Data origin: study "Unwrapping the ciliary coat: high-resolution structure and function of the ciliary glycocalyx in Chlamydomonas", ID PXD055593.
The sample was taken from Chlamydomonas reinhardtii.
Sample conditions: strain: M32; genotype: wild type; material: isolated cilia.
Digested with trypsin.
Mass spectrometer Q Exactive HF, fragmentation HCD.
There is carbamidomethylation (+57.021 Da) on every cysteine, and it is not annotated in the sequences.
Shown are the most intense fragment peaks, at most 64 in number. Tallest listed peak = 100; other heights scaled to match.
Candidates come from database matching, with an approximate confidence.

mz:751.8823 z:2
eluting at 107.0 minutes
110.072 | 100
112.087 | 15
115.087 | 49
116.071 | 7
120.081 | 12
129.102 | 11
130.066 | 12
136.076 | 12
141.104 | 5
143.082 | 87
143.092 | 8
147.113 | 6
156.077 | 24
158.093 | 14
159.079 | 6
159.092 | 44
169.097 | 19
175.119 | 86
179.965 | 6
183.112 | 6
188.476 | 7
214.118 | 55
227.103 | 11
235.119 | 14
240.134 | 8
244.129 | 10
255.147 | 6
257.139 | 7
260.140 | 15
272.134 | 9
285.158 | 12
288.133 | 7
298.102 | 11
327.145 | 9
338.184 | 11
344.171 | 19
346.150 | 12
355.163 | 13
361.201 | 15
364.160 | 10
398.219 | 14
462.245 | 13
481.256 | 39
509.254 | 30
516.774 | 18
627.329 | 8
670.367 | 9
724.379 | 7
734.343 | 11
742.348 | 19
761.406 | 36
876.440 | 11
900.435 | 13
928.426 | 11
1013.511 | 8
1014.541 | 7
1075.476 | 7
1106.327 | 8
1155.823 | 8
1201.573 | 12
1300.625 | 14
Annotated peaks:
112.087 → immonium R-17
115.087 → a2
143.082 → b2
158.093 → y1-17
159.092 → immonium W
175.119 → y1
214.118 → b3
260.140 → int TW-28
272.134 → int DR
285.158 → b4
288.133 → int TW
338.184 → b5-18
344.171 → y2-17
361.201 → y2
462.245 → y3
516.774 → y7^2
627.329 → b7
742.348 → b8
761.406 → y5
876.440 → y6
900.435 → a9
928.426 → b9
1014.541 → y7-18
1201.573 → y9-17
Interpretation: AAAAADRDWITWR (confidence 99%)
Mods: none | Formula: C67H99N21O19 | Monoisotopic mass: 1501.7426 Da | Share of listed intensity explained: 53% | Bond coverage: 10 of 12 | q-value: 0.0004 | Precursor neutral mass: 1501.750 Da